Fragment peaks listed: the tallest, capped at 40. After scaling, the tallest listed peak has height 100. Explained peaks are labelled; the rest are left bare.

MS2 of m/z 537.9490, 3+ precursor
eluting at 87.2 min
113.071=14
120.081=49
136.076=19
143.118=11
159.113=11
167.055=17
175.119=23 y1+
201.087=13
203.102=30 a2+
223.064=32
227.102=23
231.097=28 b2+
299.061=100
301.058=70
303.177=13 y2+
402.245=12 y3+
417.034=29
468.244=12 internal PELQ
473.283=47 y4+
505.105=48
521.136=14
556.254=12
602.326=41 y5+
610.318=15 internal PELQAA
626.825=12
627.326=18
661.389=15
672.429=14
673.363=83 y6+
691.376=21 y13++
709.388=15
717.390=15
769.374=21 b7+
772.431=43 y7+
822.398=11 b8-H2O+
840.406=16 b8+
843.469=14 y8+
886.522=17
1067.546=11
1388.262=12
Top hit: TEPELQAAVAEAVQR - 0.99
PTMs: none
Precursor mass error: -0.8 ppm
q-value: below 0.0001
Protein match: pyruvate decarboxylase (CHLRE_03g165700v5, A0A2K3DWR0)
Position in protein: 523-537
Species: Chlamydomonas reinhardtii
Measured neutral mass: 1610.825 Da
Residues the ladder does not order: T1-E2, P3-A7

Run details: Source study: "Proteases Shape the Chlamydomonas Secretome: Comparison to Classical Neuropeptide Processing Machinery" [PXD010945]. The sample was sourced from Chlamydomonas reinhardtii. Conditions of this sample: material: soluble secretome of mating gametes; extract: SDS-PAGE gel slice, tryptic digest. Proteolysis: trypsin. Instrument = Orbitrap Fusion.